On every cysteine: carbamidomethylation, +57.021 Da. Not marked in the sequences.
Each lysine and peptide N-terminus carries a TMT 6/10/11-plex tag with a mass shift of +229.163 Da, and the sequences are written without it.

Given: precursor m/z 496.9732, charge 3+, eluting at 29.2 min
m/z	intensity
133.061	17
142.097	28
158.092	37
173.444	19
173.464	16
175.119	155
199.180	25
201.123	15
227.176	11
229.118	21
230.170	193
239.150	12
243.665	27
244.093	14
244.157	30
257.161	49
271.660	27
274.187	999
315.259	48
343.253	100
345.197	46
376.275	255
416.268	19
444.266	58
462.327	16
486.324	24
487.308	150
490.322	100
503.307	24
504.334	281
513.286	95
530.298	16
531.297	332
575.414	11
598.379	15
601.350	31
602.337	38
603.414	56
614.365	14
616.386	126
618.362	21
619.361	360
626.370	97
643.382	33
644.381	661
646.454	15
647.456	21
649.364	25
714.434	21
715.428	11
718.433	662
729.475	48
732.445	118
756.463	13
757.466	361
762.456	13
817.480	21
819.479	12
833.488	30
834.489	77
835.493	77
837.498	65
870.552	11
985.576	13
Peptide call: DVSLLLDQK
How sure: 99%
Mods: only the fixed ones | Elemental formula: C61[13C]8H119N13[15N]2O20 | Calculated monoisotopic mass: 1487.8965 Da | Bond coverage: 8 of 8 | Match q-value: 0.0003 | Observed mass: 1487.898 Da
Ions assigned: 376.28 y1 | 504.33 y2 | 619.36 y3 | 732.45 y4 | 345.20 b1 | 444.27 b2 | 531.30 b3 | 644.38 b4 | 757.47 b5 | 870.55 b6 | 985.58 b7 | 486.32 y2-H2O | 487.31 y2-NH3 | 244.16 y2-NH3++ | 601.35 y3-H2O | 602.34 y3-NH3 | 714.43 y4-H2O | 513.29 b3-H2O | 626.37 b4-H2O | 416.27 a2 | 503.31 a3 | 616.39 a4 | 729.48 a5 | 199.18 internal LL-CO | 201.12 internal SL | 227.18 internal LL | 229.12 internal LD | 244.09 internal DQ | 230.17 cleaved tag

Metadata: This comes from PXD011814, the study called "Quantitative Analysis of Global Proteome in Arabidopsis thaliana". The sample was taken from Arabidopsis thaliana. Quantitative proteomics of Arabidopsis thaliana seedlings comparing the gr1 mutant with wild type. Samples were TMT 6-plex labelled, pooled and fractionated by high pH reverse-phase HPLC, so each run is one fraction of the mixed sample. Liquid nitrogen grinding, urea lysis, TCA precipitation, trypsin digestion, TMT 6-plex labelling, high pH RP-HPLC into 18 fractions, nanoLC-MS/MS on Q Exactive with EASY-nLC 1000. Proteolysis was carried out with trypsin. Note that the data were acquired on Q Exactive with HCD fragmentation.